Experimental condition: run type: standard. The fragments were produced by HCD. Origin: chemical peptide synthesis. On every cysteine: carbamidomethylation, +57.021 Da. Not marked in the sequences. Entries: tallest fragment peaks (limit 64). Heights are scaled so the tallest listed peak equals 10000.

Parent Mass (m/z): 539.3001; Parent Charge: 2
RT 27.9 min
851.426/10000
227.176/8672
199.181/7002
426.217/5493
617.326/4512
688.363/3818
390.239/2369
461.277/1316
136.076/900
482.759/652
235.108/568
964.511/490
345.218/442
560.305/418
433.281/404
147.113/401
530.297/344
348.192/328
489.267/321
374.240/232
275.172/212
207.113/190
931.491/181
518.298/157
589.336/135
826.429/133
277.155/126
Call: LLYAGADVQK, probability 99%
Mods: none
Theoretical neutral mass: 1076.5866 Da
Neutral mass: 1076.586 Da
Order taken from the database: none
Marked peaks: 136.076 = imm Y, 147.113 = y1, 199.181 = a2, 207.113 = int YA-CO, 227.176 = b2, 235.108 = int YA, 275.172 = y2, 277.155 = int LY, 348.192 = int LYA, 374.240 = y3, 390.239 = b3, 426.217 = y8²⁺, 433.281 = a4, 461.277 = b4, 482.759 = y9²⁺, 489.267 = y4, 518.298 = b5, 530.297 = parent-H2O²⁺, 560.305 = y5, 589.336 = b6, 617.326 = y6, 688.363 = y7, 851.426 = y8, 931.491 = b9, 964.511 = y9